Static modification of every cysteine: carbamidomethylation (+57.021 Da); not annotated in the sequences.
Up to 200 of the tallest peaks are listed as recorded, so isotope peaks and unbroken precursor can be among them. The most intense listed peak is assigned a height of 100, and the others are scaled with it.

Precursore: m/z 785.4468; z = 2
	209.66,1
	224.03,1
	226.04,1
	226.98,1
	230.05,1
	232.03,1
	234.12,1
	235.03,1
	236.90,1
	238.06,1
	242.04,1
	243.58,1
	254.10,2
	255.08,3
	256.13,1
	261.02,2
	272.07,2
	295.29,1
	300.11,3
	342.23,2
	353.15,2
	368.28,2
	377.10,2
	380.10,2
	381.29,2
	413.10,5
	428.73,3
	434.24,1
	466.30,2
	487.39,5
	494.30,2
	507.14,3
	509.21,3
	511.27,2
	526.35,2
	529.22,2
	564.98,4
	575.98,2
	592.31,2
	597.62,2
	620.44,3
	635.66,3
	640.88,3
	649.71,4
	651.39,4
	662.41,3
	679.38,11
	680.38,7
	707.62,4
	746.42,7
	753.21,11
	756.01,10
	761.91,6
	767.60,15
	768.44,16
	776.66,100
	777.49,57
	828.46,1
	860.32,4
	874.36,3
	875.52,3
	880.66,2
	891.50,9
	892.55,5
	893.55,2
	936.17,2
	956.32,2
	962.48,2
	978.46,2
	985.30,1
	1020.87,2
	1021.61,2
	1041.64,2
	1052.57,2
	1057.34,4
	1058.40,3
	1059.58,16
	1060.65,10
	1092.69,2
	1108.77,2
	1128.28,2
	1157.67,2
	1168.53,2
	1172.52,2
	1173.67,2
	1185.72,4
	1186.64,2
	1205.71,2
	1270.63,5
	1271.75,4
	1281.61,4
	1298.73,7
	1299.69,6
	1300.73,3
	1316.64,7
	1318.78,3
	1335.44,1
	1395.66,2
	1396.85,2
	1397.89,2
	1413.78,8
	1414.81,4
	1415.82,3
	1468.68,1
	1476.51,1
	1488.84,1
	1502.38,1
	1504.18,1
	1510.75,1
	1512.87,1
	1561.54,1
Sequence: RPGSLPAPPPSQLPR
Confidence: 0.99
Modified residues: none; Molecular formula: C70H116N22O19; Theoretical neutral mass: 1568.8787 Da; Mass error: +0.2 ppm; Matched intensity: 41%; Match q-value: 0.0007; Source protein: Homeobox protein cut-like 1 (CUX1, P39880); Neutral mass: 1568.879 Da; Residues whose order the peaks leave open: G3-L5, P8-Q12, L13-R15
Fragment assignments: 255.08: y2-NH3, 368.28: y3-NH3, 380.10: b4-H2O, 511.27: b5, 651.39: a7, 662.41: b7-NH3, 679.38: b7, 776.66: precursor-H2O^2, 891.50: y8, 892.55: y8 isotope, 962.48: y9, 1059.58: y10, 1060.65: y10 isotope, 1157.67: a12, 1185.72: b12, 1186.64: b12 isotope, 1281.61: b13-NH3, 1316.64: y13, 1396.85: y14-NH3, 1397.89: y14-NH3 isotope, 1413.78: y14, 1414.81: y14 isotope

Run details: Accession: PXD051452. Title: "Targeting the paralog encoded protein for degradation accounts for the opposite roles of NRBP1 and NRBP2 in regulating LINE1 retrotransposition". In terms of species, the sample is from Homo sapiens. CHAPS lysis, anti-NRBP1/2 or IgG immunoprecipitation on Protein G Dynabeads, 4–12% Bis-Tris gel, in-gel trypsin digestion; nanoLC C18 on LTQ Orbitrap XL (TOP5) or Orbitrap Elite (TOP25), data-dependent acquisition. Sample details: strain: MCF-7; material: cells; extract: immunoprecipitate, in-gel trypsin digest. Digestion enzyme: trypsin. The fragment scans are low resolution (about ±0.5 m/z).